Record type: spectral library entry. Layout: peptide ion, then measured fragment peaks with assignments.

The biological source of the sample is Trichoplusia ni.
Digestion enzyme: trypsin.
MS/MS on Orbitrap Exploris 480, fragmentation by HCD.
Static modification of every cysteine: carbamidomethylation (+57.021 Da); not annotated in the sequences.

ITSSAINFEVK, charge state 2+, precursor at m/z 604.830
pic 120.08 / 9 Imm-F
pic 125.11 / 5
pic 129.10 / 7 y1-H2O
pic 130.09 / 7 y1-NH3
pic 136.08 / 4
pic 142.12 / 40
pic 143.08 / 4
pic 147.11 / 13 y1
pic 152.11 / 7
pic 157.06 / 4 int(SS-H2O)
pic 157.14 / 4
pic 161.09 / 11 int(TS-CO)
pic 169.13 / 7
pic 171.08 / 6 int(TS-H2O)
pic 175.07 / 3 int(SS)
pic 175.12 / 4
pic 187.15 / 91 a2
pic 189.09 / 7 int(TS)
pic 197.13 / 25 b2-H2O
pic 210.03 / 6
pic 215.14 / 45 b2
pic 228.10 / 12 int(SSA-H2O)
pic 228.14 / 3 int(IN)
pic 234.13 / 4 int(NF-CO)
pic 240.10 / 3
pic 246.11 / 7 int(SSA)
pic 246.18 / 16 y2
pic 258.11 / 5
pic 262.12 / 10 int(NF)
pic 266.15 / 3
pic 277.12 / 6 int(FE)
pic 284.16 / 10 b3-H2O
pic 299.17 / 5 int(AIN)
pic 311.14 / 3
pic 329.15 / 8
pic 331.20 / 4
pic 347.16 / 5 int(TSSA)
pic 357.22 / 8 y3-H2O
pic 359.20 / 4 int(SSAI)
pic 375.23 / 9 y3
pic 391.16 / 16 int(NFE)
pic 432.25 / 3 a5
pic 442.23 / 4 b5-H2O
pic 460.24 / 4 b5
pic 473.24 / 3
pic 490.24 / 7 int(NFEV)
pic 504.25 / 4 int(INFE)
pic 522.30 / 23 y4
pic 530.28 / 13
pic 575.29 / 4
pic 619.31 / 6 y5-NH3
pic 636.34 / 44 y5
pic 731.34 / 4
pic 749.35 / 4
pic 749.42 / 35 y6
pic 820.46 / 25 y7
pic 848.42 / 3
pic 907.49 / 35 y8
pic 976.52 / 6 y9-H2O
pic 994.53 / 100 y9
pic 1059.56 / 5
pic 1077.57 / 4 y10-H2O
pic 1095.58 / 43 y10
pic 1105.56 / 3
Assignment confidence: 99%

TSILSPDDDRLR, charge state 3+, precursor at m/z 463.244
pic 156.79 / 12
pic 161.09 / 23 a2
pic 173.13 / 19
pic 174.79 / 14
pic 175.12 / 17 y1
pic 189.09 / 18 b2
pic 199.18 / 14
pic 280.17 / 18 y4++
pic 284.16 / 25 b3-H2O
pic 345.58 / 15
pic 443.73 / 41 y7++
pic 487.24 / 73 y8++
pic 543.78 / 100 y9++
pic 600.33 / 47 y10++
pic 643.85 / 18 y11++
pic 772.37 / 18 y6-NH3
pic 862.57 / 13
pic 952.36 / 14
Assignment confidence: 99%

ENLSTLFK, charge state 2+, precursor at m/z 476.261
pic 120.08 / 22 Imm-F
pic 129.10 / 17 y1-H2O
pic 130.09 / 36 y1-NH3
pic 147.11 / 38 y1
pic 149.22 / 17
pic 165.90 / 17
pic 167.48 / 16
pic 175.10 / 17
pic 180.10 / 29
pic 181.06 / 27
pic 200.85 / 16
pic 209.06 / 19
pic 226.08 / 45 b2-H2O
pic 233.14 / 20
pic 244.09 / 26 b2
pic 248.94 / 16
pic 265.27 / 17
pic 276.17 / 48
pic 284.16 / 45
pic 294.15 / 45
pic 294.18 / 87 y2
pic 311.17 / 21
pic 365.87 / 20
pic 368.80 / 18
pic 378.89 / 16
pic 407.27 / 26 y3
pic 508.32 / 50 y4
pic 595.35 / 100 y5
pic 708.43 / 35 y6
pic 719.36 / 18
pic 719.44 / 21
Assignment confidence: 99%